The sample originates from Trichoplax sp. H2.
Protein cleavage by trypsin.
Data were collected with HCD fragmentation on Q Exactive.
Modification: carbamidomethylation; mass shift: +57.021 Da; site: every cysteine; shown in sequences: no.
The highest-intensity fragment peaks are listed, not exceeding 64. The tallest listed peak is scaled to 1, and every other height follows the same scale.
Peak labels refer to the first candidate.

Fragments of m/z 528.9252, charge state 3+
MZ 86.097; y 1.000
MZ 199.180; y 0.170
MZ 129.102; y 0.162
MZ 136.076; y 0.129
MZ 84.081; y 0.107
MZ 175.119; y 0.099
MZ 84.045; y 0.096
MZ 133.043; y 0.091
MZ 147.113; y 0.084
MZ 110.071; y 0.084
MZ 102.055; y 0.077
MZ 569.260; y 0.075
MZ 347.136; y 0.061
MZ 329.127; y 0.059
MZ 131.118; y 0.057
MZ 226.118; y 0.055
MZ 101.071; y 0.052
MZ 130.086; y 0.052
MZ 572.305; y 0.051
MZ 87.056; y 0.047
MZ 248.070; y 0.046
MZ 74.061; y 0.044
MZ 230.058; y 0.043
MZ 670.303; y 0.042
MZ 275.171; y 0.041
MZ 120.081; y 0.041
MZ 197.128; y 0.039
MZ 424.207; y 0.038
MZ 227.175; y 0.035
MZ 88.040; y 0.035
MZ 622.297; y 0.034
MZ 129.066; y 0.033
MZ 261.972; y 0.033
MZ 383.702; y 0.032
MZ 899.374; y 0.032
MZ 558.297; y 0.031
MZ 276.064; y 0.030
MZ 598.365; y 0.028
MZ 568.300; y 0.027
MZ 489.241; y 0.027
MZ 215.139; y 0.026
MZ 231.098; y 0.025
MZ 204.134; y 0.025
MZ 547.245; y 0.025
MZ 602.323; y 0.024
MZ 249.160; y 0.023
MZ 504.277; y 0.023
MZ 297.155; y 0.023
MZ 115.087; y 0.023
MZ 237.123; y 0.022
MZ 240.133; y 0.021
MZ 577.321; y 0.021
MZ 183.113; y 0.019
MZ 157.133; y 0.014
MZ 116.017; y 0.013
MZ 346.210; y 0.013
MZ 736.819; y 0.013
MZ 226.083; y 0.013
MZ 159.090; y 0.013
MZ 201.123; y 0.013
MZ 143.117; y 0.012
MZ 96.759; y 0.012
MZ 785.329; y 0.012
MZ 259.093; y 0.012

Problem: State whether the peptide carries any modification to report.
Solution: No modification to report.

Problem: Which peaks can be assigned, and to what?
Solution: 74.061 immonium T, 86.097 immonium L/I, 87.056 immonium N, 88.040 immonium D, 110.071 immonium H, 133.043 immonium C(cam), 175.119 y1, 199.180 a2, 227.175 b2, 230.058 internal CS-18, 248.070 internal CS, 329.127 internal CSV-18, 347.136 internal CSV, 569.260 y4, 670.303 y5, 785.329 y6, 899.374 y7

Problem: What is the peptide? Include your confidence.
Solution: IICSVINDTPCHR - 99%

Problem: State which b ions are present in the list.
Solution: b2.

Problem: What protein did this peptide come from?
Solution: DUF4062 domain-containing protein (TRIADDRAFT_25733, B3RWW5, Trichoplax adhaerens), residues 422 to 434.

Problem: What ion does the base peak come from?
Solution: The peak at m/z 86.097 comes from immonium L/I, that is, the immonium ion of leucine or isoleucine.